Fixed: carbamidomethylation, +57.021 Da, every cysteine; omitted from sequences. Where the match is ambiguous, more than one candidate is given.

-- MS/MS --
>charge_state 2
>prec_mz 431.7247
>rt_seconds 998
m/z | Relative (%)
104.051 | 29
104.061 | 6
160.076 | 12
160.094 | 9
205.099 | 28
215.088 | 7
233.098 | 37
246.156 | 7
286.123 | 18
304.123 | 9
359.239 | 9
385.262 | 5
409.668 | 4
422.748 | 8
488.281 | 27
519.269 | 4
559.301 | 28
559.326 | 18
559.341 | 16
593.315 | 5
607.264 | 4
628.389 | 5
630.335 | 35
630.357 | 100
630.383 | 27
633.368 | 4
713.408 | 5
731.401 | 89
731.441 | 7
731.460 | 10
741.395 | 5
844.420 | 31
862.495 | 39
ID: MTAAELAR, probability 0.99
Calculated mass: 861.4378 Da
Backbone bonds with an ion: 6 of 7
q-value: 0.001
Peak identities: {"imm(M)": 104.051, "a2": 205.099, "b2-H2O": 215.088, "b2": 233.098, "y2": 246.156, "b3-H2O": 286.123, "y3": 359.239, "y4": 488.281, "y5": 559.326, "y6": 630.357, "y7-H2O": 713.408, "y7": 731.401}

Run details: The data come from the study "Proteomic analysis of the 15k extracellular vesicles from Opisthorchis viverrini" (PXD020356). Material from Opisthorchis viverrini was analysed. Experimental condition: material: extracellular vesicles pelleting at 15,000 g (microvesicles); extract: EV cargo (luminal) proteins. Proteins were subjected to digestion with trypsin. Mass spectrometer: TripleTOF 6600.